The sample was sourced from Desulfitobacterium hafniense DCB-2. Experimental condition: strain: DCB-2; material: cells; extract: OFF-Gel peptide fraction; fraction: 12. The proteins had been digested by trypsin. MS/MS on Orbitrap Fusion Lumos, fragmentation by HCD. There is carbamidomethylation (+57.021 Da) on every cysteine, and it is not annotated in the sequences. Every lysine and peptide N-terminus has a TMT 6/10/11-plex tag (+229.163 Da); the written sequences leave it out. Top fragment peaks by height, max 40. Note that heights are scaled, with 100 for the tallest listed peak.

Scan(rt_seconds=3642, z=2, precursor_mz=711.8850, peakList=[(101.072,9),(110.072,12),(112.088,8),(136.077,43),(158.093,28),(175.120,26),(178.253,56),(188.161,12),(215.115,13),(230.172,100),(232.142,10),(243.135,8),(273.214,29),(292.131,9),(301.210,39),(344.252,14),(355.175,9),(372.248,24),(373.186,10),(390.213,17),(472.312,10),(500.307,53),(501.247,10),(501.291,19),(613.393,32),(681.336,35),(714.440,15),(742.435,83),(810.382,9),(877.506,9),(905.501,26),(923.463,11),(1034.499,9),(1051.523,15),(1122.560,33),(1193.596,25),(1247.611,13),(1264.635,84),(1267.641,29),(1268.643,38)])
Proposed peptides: {"AAQLQ[Deamidated]YQGTGR": 0.99}
Modifications: deamidation on Q5; Precursor error: +6.2 ppm; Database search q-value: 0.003; From protein: Small ribosomal subunit protein uS9 (rpsI, B8FW05); Position in protein: 2-12
Ions assigned:
immonium Q: 101.07
immonium R-NH3: 112.09
immonium Y: 136.08
y1-NH3: 158.09
y1: 175.12
y2-NH3: 215.12
cleaved tag: 230.17
y2: 232.14
internal LQ[Deamidated]: 243.14
a1: 273.21
internal YQ: 292.13
b1: 301.21
a2: 344.25
b2: 372.25
y4-NH3: 373.19
y4: 390.21
a3: 472.31
b3: 500.31
y5-NH3: 501.25
b4: 613.39
y6: 681.34
a5: 714.44
b5: 742.44
y7: 810.38
a6: 877.51
b6: 905.50
y8: 923.46
y9-NH3: 1034.50
y9: 1051.52
y10: 1122.56